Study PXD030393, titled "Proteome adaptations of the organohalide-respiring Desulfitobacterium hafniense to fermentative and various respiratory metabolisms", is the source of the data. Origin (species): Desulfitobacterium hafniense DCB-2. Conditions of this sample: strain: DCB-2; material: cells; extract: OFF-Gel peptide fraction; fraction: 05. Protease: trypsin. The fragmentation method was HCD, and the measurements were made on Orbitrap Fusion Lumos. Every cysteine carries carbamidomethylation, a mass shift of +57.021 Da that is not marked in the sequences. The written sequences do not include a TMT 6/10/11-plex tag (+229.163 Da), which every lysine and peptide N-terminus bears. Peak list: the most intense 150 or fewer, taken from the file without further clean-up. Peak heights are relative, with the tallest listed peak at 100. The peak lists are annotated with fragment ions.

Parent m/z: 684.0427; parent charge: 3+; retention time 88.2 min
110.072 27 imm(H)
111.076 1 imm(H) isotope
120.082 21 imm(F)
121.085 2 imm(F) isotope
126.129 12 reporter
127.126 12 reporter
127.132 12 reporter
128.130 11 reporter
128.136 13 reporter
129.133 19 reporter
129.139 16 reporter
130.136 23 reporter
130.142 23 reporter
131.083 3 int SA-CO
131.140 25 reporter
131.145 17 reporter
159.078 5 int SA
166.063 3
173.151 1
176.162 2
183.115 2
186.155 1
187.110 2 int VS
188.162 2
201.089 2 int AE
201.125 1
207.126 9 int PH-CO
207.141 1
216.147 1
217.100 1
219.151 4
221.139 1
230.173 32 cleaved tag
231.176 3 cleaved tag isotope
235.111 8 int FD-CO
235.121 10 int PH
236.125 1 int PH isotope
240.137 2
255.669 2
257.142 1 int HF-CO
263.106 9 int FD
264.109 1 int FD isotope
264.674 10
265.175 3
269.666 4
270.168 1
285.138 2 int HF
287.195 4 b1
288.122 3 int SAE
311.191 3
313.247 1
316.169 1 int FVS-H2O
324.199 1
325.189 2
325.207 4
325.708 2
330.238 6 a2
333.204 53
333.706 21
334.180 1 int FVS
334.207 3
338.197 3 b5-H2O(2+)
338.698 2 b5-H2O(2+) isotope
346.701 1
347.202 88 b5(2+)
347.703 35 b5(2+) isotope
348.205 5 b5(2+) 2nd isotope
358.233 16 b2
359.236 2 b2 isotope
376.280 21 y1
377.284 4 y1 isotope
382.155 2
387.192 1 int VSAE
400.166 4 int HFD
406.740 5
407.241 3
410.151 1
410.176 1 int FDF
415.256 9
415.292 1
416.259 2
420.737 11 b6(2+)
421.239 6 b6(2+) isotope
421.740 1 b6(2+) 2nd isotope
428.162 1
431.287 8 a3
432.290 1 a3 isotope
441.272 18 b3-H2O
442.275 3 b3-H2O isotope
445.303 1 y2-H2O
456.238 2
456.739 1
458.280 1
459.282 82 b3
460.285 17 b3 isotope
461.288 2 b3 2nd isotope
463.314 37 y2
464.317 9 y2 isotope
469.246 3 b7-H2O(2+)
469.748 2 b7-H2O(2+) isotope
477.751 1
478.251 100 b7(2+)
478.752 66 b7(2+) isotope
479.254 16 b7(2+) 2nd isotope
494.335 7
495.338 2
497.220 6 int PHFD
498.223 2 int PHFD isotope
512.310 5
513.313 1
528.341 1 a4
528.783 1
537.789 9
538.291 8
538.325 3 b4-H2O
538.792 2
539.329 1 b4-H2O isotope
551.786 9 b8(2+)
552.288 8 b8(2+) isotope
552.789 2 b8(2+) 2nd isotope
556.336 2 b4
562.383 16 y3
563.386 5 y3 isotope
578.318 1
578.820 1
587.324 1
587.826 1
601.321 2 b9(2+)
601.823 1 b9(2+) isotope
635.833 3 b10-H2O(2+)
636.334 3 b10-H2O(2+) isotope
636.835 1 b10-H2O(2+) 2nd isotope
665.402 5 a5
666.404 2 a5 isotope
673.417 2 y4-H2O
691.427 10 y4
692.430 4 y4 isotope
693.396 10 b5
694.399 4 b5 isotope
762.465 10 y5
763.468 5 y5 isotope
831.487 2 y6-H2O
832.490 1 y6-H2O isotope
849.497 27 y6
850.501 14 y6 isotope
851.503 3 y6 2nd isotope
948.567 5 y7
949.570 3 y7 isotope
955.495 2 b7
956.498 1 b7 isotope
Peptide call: GATPHFDFVSAEVSK
ID confidence: 0.99
Calculated monoisotopic mass: 2049.0937 Da
Precursor error: +6.1 ppm
Matched intensity: 84%
Bonds covered: 14 of 14
Taxon: Desulfitobacterium hafniense
Observed mass: 2049.106 Da
Residues the ladder does not order: none